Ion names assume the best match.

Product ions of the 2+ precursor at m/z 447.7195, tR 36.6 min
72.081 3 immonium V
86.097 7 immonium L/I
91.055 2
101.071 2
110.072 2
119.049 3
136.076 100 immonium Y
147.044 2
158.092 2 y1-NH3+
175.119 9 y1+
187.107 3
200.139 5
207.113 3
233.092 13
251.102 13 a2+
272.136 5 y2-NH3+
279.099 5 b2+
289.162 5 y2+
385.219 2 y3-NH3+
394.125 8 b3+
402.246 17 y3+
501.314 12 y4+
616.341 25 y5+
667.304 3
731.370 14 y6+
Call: YDDVLNR [99%]
PTMs: none | Molecular formula: C38H59N11O14 | Calculated monoisotopic mass: 893.4243 Da | Cleavages seen: 6 of 6 | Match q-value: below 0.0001 | Precursor neutral mass: 893.424 Da

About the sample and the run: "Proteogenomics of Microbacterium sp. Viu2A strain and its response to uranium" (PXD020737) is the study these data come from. Derived from Microbacterium sp. Cleavage enzyme: trypsin. Mass spectrometer used: Q Exactive HF.